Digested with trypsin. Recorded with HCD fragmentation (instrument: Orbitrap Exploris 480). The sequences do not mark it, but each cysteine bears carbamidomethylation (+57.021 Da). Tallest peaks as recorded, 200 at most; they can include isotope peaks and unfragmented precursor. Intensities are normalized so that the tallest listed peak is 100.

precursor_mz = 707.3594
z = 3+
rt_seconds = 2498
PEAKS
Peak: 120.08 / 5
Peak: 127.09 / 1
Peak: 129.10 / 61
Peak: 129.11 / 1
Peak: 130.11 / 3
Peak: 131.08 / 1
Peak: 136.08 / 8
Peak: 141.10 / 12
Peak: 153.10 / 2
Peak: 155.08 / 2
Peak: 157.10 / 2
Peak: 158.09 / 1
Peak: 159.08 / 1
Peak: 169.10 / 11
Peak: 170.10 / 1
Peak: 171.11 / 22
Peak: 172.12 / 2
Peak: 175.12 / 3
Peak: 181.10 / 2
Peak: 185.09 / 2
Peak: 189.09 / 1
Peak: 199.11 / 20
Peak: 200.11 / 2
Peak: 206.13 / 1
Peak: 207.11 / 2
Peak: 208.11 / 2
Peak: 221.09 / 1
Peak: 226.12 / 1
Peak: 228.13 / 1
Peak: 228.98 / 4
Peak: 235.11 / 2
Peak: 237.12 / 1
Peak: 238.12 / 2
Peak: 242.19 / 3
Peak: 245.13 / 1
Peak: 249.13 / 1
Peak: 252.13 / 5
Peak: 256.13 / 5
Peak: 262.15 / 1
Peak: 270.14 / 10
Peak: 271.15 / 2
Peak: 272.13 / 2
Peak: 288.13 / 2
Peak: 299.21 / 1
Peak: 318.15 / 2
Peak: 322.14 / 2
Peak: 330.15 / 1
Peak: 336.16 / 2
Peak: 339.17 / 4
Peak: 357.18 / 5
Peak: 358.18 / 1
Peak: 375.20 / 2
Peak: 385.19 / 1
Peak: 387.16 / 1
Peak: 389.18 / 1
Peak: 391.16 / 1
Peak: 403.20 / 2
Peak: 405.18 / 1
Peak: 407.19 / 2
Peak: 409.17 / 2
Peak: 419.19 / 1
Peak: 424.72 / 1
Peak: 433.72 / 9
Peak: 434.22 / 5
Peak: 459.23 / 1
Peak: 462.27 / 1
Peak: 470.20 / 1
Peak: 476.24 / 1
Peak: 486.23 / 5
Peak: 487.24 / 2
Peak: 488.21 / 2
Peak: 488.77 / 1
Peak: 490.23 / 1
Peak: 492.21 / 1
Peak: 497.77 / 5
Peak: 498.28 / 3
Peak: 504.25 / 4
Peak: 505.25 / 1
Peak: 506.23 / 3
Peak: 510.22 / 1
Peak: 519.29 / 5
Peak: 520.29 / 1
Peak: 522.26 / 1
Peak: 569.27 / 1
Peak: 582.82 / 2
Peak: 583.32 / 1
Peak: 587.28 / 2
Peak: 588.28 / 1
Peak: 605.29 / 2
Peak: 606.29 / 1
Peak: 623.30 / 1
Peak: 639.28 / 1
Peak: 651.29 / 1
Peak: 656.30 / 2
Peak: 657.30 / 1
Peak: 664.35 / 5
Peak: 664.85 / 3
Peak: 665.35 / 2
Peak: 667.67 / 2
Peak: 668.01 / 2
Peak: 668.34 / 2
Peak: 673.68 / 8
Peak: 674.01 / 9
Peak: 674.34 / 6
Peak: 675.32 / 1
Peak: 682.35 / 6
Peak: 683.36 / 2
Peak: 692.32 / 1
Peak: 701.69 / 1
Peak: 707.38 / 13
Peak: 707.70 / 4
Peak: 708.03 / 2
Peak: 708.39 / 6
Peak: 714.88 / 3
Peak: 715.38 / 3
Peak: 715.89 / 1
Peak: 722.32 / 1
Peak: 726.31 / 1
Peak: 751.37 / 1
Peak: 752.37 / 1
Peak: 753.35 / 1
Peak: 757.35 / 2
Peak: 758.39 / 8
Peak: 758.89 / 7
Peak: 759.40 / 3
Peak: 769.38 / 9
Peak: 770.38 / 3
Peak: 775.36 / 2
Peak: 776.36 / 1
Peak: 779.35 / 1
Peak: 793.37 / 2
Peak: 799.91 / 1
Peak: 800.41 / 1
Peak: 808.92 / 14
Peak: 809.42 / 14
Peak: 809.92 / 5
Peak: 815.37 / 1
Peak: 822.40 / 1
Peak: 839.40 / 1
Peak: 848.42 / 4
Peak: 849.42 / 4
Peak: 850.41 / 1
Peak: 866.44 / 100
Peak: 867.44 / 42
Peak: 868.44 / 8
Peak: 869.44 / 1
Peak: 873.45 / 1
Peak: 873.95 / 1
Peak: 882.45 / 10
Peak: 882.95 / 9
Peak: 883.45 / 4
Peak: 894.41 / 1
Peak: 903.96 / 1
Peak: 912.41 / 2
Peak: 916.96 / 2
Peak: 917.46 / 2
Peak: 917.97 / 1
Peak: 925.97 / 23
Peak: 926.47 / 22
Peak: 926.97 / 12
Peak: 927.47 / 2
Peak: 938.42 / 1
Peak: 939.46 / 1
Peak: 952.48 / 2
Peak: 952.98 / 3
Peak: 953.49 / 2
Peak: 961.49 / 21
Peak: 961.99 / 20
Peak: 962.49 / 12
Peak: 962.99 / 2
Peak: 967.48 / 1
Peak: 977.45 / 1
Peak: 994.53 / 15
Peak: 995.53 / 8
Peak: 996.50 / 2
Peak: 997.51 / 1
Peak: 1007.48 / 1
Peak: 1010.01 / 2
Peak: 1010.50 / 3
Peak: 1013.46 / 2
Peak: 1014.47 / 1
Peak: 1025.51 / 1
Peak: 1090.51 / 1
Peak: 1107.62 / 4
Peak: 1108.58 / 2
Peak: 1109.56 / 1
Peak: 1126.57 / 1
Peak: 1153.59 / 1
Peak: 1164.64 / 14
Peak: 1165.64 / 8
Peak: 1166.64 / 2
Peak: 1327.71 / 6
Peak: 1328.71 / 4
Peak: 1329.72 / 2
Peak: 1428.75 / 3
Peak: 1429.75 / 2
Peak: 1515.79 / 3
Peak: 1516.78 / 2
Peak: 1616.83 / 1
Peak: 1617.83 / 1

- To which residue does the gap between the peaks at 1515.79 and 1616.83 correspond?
  Gap: 101.04 | Match: threonine (T) | Residue mass: 101.05

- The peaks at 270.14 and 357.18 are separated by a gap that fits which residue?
  The difference is 87.04, which corresponds to serine (S), residue mass 87.03.

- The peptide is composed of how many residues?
  20 residues.

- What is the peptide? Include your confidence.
  TPASFTSTYGLKPSYGTVSR
Posterior probability: 99%

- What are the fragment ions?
  866.44 y8, 867.44 y8 M+1, 925.97 y17++, 171.11 a2, 926.47 y17++ M+1, 961.49 y18++, 199.11 b2, 961.99 y18++ M+1, 994.53 y9, 809.42 y15++ M+1, 808.92 y15++, 1164.64 y11, 141.10 internal-PA-CO, 926.97 y17++ M+2, 962.49 y18++ M+2, 169.10 internal-PA, 882.45 y16++, 270.14 b3, 674.01 y19+++ M+1, 882.95 y16++ M+1, 433.72 y8++, 769.38 y7, 995.53 y9 M+1, 1165.64 y11 M+1, 758.39 y14++, 673.68 y19+++, 868.44 y8 M+2, 136.08 imm. Y, 758.89 y14++ M+1, 1327.71 y12, 682.35 y6, 120.08 imm. F, 256.13 internal-PAS, 519.29 y5, 252.13 b3-H2O, 664.35 y12++, 497.77 y9++, 809.92 y15++ M+2, 357.18 b4, 486.23 b5-H2O, 434.22 y8++ M+1, 1107.62 y10, 848.42 y8-H2O, 1328.71 y12 M+1, 504.25 b5, 883.45 y16++ M+2, 339.17 b4-H2O, 714.88 y13++, 175.12 y1, 770.38 y7 M+1, 715.38 y13++ M+1, 1515.79 y14, 952.98 y18-H2O++ M+1, 664.85 y12++ M+1, 1428.75 y13, 759.40 y14++ M+2, 242.19 internal-LK, 506.23 internal-PSYGT, 916.96 y17-H2O++, 952.48 y18-H2O++, 185.09 internal-PS, 775.36 b8-H2O, 1166.64 y11 M+2, 318.15 internal-SFT-H2O, 235.11 internal-SF, 1429.75 y13 M+1, 1516.78 y14 M+1, 322.14 internal-TYG, 207.11 internal-SF-CO, 238.12 internal-PAS-H2O, 927.47 y17++ M+3, 605.29 b6, 181.10 b2-H2O, 962.99 y18++ M+3, 200.11 b2 M+1, 587.28 b6-H2O, 1010.01 y19++, 665.35 y12++ M+2, 1329.72 y12 M+2, 487.24 b5-H2O M+1, 407.19 internal-ASFT, 582.82 y11++, 917.46 y17-H2O++ M+1, 1013.46 b10, 172.12 a2 M+1, 409.17 internal-STYG, 157.10 internal-PS-CO, 683.36 y6 M+1, 271.15 b3 M+1, 403.20 internal-PASF, 336.16 internal-SFT, 793.37 b8, 262.15 y2, 1617.83 y15 M+1, 917.97 y17-H2O++ M+2, 462.27 y4, 701.69 p-NH3+++, 873.95 y16-H2O++ M+1, 520.29 y5 M+1, 299.21 internal-GLK, 799.91 y15-H2O++, 221.09 internal-YG, 776.36 b8-H2O M+1, 170.10 internal-PA M+1, 1616.83 y15, 692.32 b7, 358.18 b4 M+1, 405.18 internal-PSYG, 751.37 y7-H2O, 1014.47 b10 M+1, 873.45 y16-H2O++, 424.72 y8-H2O++, 583.32 y11++ M+1, 131.08 internal-AS-CO, 249.13 internal-FT, 715.89 y13++ M+2, 869.44 y8 M+3, 505.25 b5 M+1, 938.42 b9-H2O, 189.09 internal-TS, 159.08 internal-AS, 588.28 b6-H2O M+1, 245.13 y2-NH3, 800.41 y15-H2O++ M+1, 488.77 y9-H2O++, 158.09 y1-NH3, 606.29 b6 M+1